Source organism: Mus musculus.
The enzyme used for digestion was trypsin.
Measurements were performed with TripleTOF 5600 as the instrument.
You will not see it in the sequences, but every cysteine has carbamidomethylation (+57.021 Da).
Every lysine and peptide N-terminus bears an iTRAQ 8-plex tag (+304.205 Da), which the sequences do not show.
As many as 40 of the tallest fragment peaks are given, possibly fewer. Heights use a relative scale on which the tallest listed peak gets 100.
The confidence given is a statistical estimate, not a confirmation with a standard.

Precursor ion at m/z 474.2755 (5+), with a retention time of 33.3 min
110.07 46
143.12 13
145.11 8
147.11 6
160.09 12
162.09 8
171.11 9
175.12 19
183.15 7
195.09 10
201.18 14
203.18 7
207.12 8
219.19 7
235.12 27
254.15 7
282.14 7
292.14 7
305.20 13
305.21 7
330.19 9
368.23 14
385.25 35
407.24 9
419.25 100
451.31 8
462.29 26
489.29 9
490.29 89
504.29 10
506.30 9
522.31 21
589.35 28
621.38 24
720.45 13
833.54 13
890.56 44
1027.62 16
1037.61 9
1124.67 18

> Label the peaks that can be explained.
H immonium = 110.07, internal AV-CO = 143.12, internal AV = 171.11, y1 = 175.12, internal HG = 195.09, internal PH-CO = 207.12, internal PH = 235.12, internal PHG = 292.14, y3-NH3 = 368.23, y3 = 385.25, internal HGLV = 407.24, b1 = 419.25, a2 = 462.29, b2 = 490.29, internal PHGLV = 504.29, y4 = 522.31, b3 = 589.35, y5 = 621.38, y6 = 720.45, y7 = 833.54, y8 = 890.56, y9 = 1027.62, y10 = 1124.67

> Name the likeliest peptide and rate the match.
NAVVQGLEQPHGLVVHPLR
Confidence in the match: 0.99

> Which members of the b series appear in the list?
b1, b2 and b3.

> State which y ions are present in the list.
y1, y3, y4, y5, y6, y7, y8, y9 and y10.